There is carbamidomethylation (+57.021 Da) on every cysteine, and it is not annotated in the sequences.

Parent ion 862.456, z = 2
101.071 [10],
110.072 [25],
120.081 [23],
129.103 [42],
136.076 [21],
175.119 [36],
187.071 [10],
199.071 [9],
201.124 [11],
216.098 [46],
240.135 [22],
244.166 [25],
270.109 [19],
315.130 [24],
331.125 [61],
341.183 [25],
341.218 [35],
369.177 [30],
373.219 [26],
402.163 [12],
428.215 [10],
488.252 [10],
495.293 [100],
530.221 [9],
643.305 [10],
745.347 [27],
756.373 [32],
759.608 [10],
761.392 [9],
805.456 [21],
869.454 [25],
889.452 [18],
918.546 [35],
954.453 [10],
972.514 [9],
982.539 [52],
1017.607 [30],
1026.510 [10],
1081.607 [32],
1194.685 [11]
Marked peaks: Q immonium (101.071), y1-H2O (129.103), int DA (187.071), b2-NH3 (199.071), b2 (216.098), y2 (244.166), int QDA (315.130), b3 (331.125), y3 (341.218), b4 (402.163), int DAQL (428.215), int LLNM(+15.99) (488.252), y5 (495.293), b5 (530.221), b6 (643.305), y7 (756.373), y8-CH4SO (805.456), y8 (869.454), y9-CH4SO (918.546), y9 (982.539), y10-CH4SO (1017.607), y10 (1081.607), y11 (1194.685)
Possible peptides: {"SQDAQLVLLNM(+15.99)PGPPK": "almost certain, 99%"}
Molecular formula: C75H126N20O24S
Theoretical neutral mass: 1722.8975 Da
Explained intensity: 66%
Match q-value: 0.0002
Protein match: Solute carrier family 12 member 7 (SLC12A7, Q9Y666)
Residues: 1031-1046
Species: Homo sapiens
Residues whose order the peaks leave open: S1-Q2, N10-M11, P12-G13, P15-K16

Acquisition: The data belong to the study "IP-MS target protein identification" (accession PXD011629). The peptides result from digestion with trypsin. Peptide fragmentation: HCD.